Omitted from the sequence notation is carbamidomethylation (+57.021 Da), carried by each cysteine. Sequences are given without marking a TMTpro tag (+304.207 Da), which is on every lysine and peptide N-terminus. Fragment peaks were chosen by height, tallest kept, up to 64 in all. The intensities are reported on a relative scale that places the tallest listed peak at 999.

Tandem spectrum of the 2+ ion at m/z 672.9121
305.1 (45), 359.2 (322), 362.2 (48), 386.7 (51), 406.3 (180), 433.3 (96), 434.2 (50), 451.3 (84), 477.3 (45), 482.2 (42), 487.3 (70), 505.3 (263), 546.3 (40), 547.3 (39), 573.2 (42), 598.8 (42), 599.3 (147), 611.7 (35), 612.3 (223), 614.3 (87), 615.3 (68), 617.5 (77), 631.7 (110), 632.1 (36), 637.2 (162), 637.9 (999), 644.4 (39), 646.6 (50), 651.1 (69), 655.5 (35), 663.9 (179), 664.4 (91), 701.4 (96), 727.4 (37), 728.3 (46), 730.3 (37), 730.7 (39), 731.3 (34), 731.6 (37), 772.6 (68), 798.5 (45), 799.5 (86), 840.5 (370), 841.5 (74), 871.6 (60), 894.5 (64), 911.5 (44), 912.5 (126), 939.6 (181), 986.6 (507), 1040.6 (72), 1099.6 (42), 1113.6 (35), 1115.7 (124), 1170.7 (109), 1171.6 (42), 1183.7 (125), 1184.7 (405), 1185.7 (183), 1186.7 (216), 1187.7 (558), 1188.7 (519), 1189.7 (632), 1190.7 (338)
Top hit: TVPVAVDIAR
Match confidence: 99%
Calculated mass: 1343.8097 Da | Precursor error: -0.1 ppm | Cleavages seen: 8 of 9 | Taxon: Streptomyces formicae
Fragment ions: 359.2 y3; 406.3 b1; 477.3 a2; 487.3 b2-H2O; 505.3 b2; 644.4 y6; 663.9 precursor-H2O++; 701.4 b4; 772.6 b5; 840.5 y8; 841.5 y8 isotope; 871.6 b6; 939.6 y9; 986.6 b7; 1099.6 b8; 1170.7 b9; 1171.6 b9 isotope

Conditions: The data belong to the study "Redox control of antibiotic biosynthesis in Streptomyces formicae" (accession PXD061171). The sample was sourced from Streptomyces formicae. The sample: material: whole-cell biomass; medium: SFM agar; time: 5 days growth. The protease here was trypsin. MS2 spectra: CID, acquired on Orbitrap Eclipse. Fragment tolerance: 0.5 m/z.